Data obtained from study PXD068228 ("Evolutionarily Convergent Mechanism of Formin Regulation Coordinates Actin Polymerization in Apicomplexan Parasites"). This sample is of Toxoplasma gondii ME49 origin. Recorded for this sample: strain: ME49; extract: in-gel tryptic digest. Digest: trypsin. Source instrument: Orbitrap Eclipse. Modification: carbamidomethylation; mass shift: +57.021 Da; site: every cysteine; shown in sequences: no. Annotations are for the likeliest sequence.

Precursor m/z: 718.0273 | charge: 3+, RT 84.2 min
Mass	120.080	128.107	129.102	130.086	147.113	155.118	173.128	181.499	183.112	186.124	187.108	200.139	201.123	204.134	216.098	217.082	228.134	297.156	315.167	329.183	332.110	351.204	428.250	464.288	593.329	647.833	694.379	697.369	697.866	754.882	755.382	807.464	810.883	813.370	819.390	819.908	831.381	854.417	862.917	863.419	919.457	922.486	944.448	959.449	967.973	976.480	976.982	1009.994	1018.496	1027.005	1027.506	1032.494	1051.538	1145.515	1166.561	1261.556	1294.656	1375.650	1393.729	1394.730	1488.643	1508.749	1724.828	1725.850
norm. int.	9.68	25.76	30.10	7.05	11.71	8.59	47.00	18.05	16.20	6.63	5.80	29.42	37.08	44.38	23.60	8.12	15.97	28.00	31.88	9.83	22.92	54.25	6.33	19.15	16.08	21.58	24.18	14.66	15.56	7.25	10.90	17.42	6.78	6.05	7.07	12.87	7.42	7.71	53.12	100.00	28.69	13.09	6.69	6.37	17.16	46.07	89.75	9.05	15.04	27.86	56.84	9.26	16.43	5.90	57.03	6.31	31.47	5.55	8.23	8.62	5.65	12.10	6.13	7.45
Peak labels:
mz,ion
120.08,imm F
129.10,y1-H2O
130.09,y1-NH3
147.11,y1
173.13,a2
183.11,b2-H2O
186.12,y2-H2O
187.11,y2-NH3
200.14,int(NL-CO)
201.12,b2
204.13,y2
216.10,int(TN)
217.08,int(SE)
228.13,int(NL)
297.16,b3-H2O
315.17,b3
329.18,int(TNL)
332.11,int(SED)
351.20,y3
428.25,b4
464.29,y4
593.33,y5
647.83,y11++
694.38,y6
697.37,y12++
697.87,y12++ M+1
754.88,y13++
755.38,y13++ M+1
807.46,y7
810.88,y14-NH3++
819.39,y14++
862.92,y15++
863.42,y15++ M+1
919.46,y16++
922.49,y8
967.97,y17-NH3++
976.48,y17++
976.98,y17++ M+1
1018.50,y18-NH3++
1027.01,y18++
1027.51,y18++ M+1
1051.54,y9
1166.56,y10
1294.66,y11
1393.73,y12
1394.73,y12 M+1
1508.75,y13
1724.83,y15
Peptide: VTNLSEDVKDEDLTELFGK
Probability: 0.99
Also possible: n/a
Chemical formula: C93H150N22O36 | Matched intensity: 89% | Protein: Eukaryotic translation initiation factor 3 subunit G (TGME49_294670, A0A125YLN3) | Residues: 198-216